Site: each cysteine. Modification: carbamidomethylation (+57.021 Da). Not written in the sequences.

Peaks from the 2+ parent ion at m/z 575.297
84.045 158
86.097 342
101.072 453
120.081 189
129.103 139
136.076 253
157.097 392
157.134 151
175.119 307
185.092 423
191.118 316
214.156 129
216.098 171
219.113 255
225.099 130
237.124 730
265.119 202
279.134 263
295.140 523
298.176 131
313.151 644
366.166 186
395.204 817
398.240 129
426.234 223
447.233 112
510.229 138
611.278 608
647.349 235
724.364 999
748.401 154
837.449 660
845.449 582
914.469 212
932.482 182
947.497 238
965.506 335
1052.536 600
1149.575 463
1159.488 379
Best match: PSQILTDGYR
P(correct): 99%
Formula: C50H80N14O17
Calculated mass: 1148.5826 Da
Share of listed intensity explained: 62%
Bond coverage: 8 of 9
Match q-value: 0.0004
Source protein: Catalase (SMACR_06468, A0A8S8ZN54)
Taxon: Sordaria macrospora
What each peak is:
84.045 158 Imm-Q-NH3
86.097 342 Imm-L/I
101.072 453 Imm-Q
120.081 189 ?
129.103 139 ?
136.076 253 Imm-Y
157.097 392 a2
157.134 151 ?
175.119 307 y1
185.092 423 b2
191.118 316 ?
214.156 129 ?
216.098 171 SQ internal
219.113 255 ?
225.099 130 ?
237.124 730 ?
265.119 202 ?
279.134 263 ?
295.140 523 b3-H2O
298.176 131 ?
313.151 644 b3
366.166 186 ?
395.204 817 y3
398.240 129 a4
426.234 223 b4
447.233 112 ?
510.229 138 y4
611.278 608 y5
647.349 235 ?
724.364 999 y6
748.401 154 ?
837.449 660 y7
845.449 582 ?
914.469 212 ?
932.482 182 ?
947.497 238 y8-H2O
965.506 335 y8
1052.536 600 y9
1149.575 463 ?
1159.488 379 ?

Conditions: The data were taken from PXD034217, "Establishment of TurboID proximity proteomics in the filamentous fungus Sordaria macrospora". The sample derives from Sordaria macrospora. Sample details: material: mycelium; medium: Sordaria Westergaard's medium with 50 nM biotin and 40 mg/L arginine; time: 4 days growth; treatment: biotin boost 10 µM, 30 min; extract: biotin affinity purification (Strep-Tactin). Digestion enzyme: trypsin. Instrument of acquisition: Q Exactive HF. Note that fragments of known charge are reported as if singly charged.